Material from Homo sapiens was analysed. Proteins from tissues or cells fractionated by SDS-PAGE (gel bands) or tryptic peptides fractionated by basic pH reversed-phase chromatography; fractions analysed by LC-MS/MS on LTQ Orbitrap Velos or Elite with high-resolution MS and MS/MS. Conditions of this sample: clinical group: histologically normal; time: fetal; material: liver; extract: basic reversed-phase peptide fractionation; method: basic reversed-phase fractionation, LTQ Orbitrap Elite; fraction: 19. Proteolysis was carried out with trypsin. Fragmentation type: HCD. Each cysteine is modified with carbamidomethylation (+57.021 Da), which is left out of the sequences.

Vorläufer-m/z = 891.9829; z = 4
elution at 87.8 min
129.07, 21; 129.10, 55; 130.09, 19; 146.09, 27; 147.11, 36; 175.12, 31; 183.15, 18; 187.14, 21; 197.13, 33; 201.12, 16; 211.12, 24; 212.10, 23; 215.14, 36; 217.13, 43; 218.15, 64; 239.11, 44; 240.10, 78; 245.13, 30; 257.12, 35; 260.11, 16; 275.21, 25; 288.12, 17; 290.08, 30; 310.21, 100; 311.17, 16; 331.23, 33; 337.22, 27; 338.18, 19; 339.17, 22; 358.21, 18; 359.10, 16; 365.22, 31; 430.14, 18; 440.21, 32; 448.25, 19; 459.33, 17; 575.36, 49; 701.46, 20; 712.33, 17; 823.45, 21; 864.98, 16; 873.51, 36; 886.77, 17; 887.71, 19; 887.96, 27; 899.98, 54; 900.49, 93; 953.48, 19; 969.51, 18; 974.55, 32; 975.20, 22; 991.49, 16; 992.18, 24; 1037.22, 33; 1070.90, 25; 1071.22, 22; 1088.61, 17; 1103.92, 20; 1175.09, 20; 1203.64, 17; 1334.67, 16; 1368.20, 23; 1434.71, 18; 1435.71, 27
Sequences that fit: {"QQVTGEPQERDKALQELRQELNTLANPFLAK": "fairly high"}
Mods: none
Calculated mass: 3563.8696 Da
Explained intensity: 30%
Backbone bonds with an ion: 6 of 30
From protein: Alpha-hemoglobin-stabilizing protein (AHSP, Q9NZD4)
Protein positions: 54-84
Protein's organism: Homo sapiens
Labelled peaks: 147.11 y1; 218.15 y2; 331.23 y3; 575.36 y5; 1088.61 y10; 257.12 b2; 129.10 y1-H2O; 130.09 y1-NH3; 201.12 y2-NH3; 239.11 b2-H2O; 240.10 b2-NH3; 338.18 b3-H2O; 339.17 b3-NH3; 440.21 b4-NH3; 288.12 TGE internal; 358.21 PFL internal